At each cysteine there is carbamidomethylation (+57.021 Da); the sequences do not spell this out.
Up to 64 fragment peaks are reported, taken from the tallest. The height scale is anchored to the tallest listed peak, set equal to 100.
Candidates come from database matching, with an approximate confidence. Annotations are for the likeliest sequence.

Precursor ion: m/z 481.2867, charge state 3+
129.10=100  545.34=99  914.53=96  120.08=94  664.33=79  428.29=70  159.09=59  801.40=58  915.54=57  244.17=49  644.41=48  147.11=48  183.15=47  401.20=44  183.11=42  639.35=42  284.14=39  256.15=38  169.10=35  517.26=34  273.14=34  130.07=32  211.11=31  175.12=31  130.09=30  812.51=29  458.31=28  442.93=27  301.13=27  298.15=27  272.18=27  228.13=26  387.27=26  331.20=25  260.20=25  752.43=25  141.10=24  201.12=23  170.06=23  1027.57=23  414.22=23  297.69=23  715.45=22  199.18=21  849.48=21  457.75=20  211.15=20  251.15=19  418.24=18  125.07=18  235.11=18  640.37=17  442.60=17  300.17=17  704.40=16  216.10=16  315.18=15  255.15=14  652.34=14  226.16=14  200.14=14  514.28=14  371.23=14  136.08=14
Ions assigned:
- 175.12: y1
- 387.27: y3
- 458.31: y4
- 545.34: y5
- 644.41: y6
- 715.45: y7
- 812.51: y8
- 216.10: b2
Candidates:
- NTLLSTPAVSAVIR	90%
Formula: C63H112N18O20 | Calculated monoisotopic mass: 1440.8300 Da | Precursor error: +5.7 ppm | Intensity explained: 14% | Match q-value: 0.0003

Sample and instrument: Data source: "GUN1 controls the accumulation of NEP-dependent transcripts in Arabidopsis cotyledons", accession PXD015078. The sample under study is from Arabidopsis thaliana. Sample conditions: strain: Col-0; genotype: wild type; material: seedlings (cotyledons); treatment: lincomycin; time: 6 days after sowing; extract: soluble protein fraction. The protein sample was treated with trypsin for digestion. The instrument used was Q Exactive.